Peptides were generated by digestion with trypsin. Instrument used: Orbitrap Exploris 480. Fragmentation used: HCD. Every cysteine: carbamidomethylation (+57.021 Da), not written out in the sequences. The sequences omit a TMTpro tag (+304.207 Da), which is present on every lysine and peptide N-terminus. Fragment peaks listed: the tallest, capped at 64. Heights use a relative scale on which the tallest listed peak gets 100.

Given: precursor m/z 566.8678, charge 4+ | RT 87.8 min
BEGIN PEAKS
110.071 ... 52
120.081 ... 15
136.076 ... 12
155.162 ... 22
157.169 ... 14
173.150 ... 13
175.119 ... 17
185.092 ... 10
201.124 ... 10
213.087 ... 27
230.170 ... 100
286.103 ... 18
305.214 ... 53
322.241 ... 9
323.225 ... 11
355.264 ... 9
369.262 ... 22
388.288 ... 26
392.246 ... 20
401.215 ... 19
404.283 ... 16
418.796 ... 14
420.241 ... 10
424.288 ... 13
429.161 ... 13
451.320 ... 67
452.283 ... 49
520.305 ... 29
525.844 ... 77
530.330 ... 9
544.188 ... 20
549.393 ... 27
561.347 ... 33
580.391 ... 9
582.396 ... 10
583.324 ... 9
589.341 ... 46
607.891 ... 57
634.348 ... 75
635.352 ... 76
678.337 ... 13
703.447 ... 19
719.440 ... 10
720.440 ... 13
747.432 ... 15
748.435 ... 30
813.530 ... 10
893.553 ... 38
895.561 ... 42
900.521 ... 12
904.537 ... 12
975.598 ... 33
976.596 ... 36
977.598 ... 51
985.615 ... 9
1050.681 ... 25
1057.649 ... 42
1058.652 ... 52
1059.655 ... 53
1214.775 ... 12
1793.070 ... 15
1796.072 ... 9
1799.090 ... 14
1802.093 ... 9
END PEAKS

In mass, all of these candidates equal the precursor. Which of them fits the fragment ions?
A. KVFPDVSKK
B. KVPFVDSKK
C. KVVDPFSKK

Option C. Matched b and y ions per candidate: 3 for A, 3 for B and 7 for C.

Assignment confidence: very strong
Marked peaks: immonium F = 120.081; cleaved tag = 305.214; b_1++ = 369.262; b_2++ = 418.796; y_1 = 451.320; b_4++ = 525.844; y_5++ = 607.891; b_4 = 1050.681; y_5 = 1214.775